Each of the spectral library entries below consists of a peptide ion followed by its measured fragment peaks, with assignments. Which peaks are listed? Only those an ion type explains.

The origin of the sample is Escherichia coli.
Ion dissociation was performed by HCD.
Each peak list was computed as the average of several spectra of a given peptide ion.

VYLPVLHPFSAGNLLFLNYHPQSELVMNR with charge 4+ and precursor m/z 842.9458
235.121  6.9% = int. HP
235.146  96.4% = a2
251.152  8.6% = int. LH
263.141  100.0% = b2
376.224  8.1% = b3
420.205  6.1% = y3
605.807  7.7% = y10(2+)
632.358  6.1% = y5
687.343  8.1% = y11(2+)
744.364  10.3% = y12(2+)
800.906  14.2% = y13(2+)
848.433  7.0% = y7
874.439  29.9% = y14(2+)
895.458  6.3% = y23(3+)
930.982  19.1% = y15(2+)
1036.225  9.9% = y27(3+)
1036.558  23.2% = y27(3+) 13C
1073.548  94.6% = y9
1210.607  19.1% = y10
1265.645  9.3% = y22-17(2+)
1274.155  38.9% = y22(2+)
1373.674  9.9% = y11
1395.746  7.0% = b13
1487.714  9.6% = y12
1747.867  6.7% = y14
Confidence: 99%